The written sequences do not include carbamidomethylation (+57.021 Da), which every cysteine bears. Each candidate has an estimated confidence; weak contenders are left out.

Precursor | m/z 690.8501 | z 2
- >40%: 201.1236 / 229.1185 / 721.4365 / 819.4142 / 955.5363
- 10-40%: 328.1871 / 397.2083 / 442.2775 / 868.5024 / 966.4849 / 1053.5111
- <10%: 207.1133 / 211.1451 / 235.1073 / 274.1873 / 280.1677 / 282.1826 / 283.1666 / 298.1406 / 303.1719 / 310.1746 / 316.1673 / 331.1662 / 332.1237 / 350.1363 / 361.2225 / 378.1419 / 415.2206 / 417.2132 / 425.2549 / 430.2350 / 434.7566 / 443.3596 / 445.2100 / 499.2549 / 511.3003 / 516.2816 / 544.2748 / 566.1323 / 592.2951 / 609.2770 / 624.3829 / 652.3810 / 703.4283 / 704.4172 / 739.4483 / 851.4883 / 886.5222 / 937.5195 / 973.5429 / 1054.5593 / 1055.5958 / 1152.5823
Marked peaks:
y7-98 721.4365
y9-98 955.5363
b2 229.1185
y7 819.4142
a2 201.1236
y4 442.2775
y8-98 868.5024
b4-18 397.2083
y8 966.4849
y9 1053.5111
b3 328.1871
y6-98 624.3829
y5 609.2770
b4 415.2206
y5-98 511.3003
int SF-28 207.1133
y7-98^2 361.2225
y10 1152.5823
b3-18 310.1746
y2 274.1873
b5-18 544.2748
int SF 235.1073
int PLS(+79.97) 378.1419
int PL 211.1451
y8-98^2 434.7566
y4-17 425.2549
Best hit: DLVSFPLS(+79.97)PAVR
ID confidence: 0.99
Bonds covered: 7 of 11
Observed mass: 1379.686 Da

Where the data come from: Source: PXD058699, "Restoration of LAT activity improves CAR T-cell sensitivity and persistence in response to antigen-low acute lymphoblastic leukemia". The sample derives from Homo sapiens. The protease here was trypsin. Data acquired on Q Exactive HF-X. The software merged each recognised isotope cluster into one peak at charge 1.